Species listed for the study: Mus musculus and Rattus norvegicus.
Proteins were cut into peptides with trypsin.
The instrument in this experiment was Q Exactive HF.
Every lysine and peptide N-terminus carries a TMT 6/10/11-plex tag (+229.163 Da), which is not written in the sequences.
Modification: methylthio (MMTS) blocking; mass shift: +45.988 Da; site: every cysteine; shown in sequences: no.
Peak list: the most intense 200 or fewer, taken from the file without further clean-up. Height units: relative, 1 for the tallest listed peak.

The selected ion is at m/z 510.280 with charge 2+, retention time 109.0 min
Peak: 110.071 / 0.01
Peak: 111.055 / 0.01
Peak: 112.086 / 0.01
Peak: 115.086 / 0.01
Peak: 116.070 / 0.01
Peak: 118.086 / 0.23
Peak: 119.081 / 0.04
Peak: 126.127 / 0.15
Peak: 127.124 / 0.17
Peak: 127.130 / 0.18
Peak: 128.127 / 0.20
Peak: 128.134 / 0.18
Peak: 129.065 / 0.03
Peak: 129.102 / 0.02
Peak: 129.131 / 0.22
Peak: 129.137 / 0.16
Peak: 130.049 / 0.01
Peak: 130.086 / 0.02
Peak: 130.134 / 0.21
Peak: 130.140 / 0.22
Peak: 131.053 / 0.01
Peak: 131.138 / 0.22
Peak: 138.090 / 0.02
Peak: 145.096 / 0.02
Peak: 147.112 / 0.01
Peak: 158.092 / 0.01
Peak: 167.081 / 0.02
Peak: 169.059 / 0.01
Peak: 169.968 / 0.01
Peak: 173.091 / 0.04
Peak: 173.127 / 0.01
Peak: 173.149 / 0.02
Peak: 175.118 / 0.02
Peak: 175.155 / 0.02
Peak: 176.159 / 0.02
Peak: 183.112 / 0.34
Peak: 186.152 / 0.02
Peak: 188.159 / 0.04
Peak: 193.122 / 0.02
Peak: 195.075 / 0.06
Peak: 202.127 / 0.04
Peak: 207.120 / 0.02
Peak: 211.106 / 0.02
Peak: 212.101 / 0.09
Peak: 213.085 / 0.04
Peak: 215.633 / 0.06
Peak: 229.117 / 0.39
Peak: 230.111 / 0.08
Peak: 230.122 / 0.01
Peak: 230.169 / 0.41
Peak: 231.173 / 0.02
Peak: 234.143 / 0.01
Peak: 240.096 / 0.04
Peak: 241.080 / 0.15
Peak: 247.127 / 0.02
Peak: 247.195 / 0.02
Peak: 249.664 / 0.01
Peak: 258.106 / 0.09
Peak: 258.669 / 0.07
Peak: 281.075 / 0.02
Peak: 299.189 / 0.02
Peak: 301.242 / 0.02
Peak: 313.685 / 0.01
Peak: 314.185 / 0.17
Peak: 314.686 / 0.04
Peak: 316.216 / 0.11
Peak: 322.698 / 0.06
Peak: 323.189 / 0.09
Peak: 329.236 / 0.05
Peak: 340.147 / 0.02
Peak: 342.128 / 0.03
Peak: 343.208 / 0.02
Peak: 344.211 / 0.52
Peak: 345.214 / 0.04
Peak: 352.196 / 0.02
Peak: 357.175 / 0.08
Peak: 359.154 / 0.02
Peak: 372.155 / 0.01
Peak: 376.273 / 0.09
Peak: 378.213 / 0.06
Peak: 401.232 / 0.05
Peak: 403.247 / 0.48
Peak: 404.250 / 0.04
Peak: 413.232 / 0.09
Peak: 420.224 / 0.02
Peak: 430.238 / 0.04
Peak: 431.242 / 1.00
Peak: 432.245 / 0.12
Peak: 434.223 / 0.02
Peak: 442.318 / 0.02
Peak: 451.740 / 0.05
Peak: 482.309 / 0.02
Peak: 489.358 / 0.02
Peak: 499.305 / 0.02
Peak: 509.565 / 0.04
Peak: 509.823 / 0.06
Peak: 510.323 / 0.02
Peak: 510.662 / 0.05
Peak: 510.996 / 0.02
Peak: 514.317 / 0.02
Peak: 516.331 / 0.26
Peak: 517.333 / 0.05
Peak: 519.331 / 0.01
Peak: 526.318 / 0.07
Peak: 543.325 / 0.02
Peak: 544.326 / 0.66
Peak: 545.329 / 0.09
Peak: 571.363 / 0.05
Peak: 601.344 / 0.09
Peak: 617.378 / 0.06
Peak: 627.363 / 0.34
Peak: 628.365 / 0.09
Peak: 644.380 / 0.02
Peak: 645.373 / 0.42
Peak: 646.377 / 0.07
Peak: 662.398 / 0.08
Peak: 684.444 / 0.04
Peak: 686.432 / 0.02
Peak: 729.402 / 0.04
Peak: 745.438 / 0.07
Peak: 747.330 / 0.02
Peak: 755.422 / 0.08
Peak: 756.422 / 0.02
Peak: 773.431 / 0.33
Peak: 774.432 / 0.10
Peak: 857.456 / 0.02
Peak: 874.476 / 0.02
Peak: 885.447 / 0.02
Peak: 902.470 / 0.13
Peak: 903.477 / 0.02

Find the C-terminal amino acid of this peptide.
V = valine.

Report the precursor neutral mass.
By the relation M = (m/z − 1.00728) × 2, M is 1018.545 Da.

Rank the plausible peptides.
NSLTQEV (0.99)

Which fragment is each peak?
118.086 y1 +V | 247.127 y2 +E | 344.211 b1 +N | 431.242 b2 +S | 544.326 b3 +L | 645.373 b4 +T | 773.431 b5 +Q | 902.470 b6 +E | 229.117 y2-H2O | 357.175 y3-H2O | 413.232 b2-H2O | 526.318 b3-H2O | 627.363 b4-H2O | 755.422 b5-H2O | 885.447 b6-NH3 | 316.216 a1 | 403.247 a2 | 516.331 a3 | 617.378 a4 | 745.438 a5 | 874.476 a6 | 212.101 internal-TQ-H2O | 230.111 internal-TQ | 240.096 internal-QE-H2O | 258.106 internal-QE | 359.154 internal-TQE | 230.169 cleaved tag | 126.127 reporter ion | 127.124 reporter ion | 127.130 reporter ion | 128.127 reporter ion | 128.134 reporter ion | 129.131 reporter ion | 129.137 reporter ion | 130.134 reporter ion | 130.140 reporter ion | 131.138 reporter ion | 230.122 y2-H2O iso1 | 231.173 cleaved tag iso1 | 345.214 b1 iso1 | 404.250 a2 iso1 | 432.245 b2 iso1 | 517.333 a3 iso1 | 545.329 b3 iso1 | 628.365 b4-H2O iso1 | 646.377 b4 iso1 | 756.422 b5-H2O iso1 | 774.432 b5 iso1 | 903.477 b6 iso1

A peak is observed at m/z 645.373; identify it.
The peak at m/z 645.373 is b4: the first 4 residues (NSLT), charge 1+.